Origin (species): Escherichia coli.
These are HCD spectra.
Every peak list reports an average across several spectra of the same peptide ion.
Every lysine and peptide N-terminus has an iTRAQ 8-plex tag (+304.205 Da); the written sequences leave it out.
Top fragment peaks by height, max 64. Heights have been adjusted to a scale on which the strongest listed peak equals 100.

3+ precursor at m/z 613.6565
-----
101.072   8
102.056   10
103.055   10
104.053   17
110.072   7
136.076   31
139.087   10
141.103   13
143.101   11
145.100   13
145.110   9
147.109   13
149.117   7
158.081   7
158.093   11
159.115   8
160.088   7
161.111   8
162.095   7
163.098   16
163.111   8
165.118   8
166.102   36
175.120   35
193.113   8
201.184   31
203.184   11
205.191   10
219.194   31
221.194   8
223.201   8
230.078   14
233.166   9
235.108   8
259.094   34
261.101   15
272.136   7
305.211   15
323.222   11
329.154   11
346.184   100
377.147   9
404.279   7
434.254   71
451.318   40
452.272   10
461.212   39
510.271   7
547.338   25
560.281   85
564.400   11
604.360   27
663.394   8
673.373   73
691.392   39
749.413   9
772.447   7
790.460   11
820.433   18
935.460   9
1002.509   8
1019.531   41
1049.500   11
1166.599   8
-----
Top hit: ELGSVNDFIVDGNR
Confidence: near certain
Competing matches: none in contention
Mods: only the fixed ones; Theoretical neutral mass: 1837.9477 Da; Source protein: Outer membrane protein assembly factor BamB (bamB, P77774); Position in protein: 282-295
Assigned peaks: 102.056 is immonium E, 158.093 is y1-17, 175.120 is y1, 230.078 is internal ND, 272.136 is y2-17, 305.211 is cleaved tag, 329.154 is y3-17, 346.184 is y3, 377.147 is internal NDF, 434.254 is b1, 461.212 is y4, 547.338 is b2, 560.281 is y5, 604.360 is b3, 663.394 is a4, 691.392 is b4, 772.447 is b5-18, 790.460 is b5, 820.433 is y7, 935.460 is y8, 1002.509 is b7-17, 1019.531 is b7, 1049.500 is y9, 1166.599 is b8